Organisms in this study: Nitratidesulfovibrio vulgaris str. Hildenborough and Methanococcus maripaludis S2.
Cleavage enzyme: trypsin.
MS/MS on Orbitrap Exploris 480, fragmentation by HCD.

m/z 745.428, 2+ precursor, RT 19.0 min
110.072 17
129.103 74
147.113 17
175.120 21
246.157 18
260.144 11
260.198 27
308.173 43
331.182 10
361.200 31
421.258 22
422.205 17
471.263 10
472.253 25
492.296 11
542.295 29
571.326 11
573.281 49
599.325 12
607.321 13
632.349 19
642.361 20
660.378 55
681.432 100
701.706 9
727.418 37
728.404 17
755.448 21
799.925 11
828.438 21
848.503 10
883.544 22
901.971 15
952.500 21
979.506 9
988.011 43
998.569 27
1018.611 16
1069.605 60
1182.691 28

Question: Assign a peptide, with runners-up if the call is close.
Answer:
1. AVHLADKLAVPEAR	high, 99%

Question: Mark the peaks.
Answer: [(110.072, "imm H"), (175.120, "y1"), (246.157, "y2"), (308.173, "b3"), (421.258, "b4"), (472.253, "y4"), (492.296, "b5"), (571.326, "y5"), (607.321, "b6"), (642.361, "y6"), (660.378, "y12^2+"), (755.448, "y7"), (848.503, "b8"), (883.544, "y8"), (998.569, "y9"), (1018.611, "b10"), (1069.605, "y10"), (1182.691, "y11")]

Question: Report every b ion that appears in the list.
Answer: b3, b4, b5, b6, b8 and b10.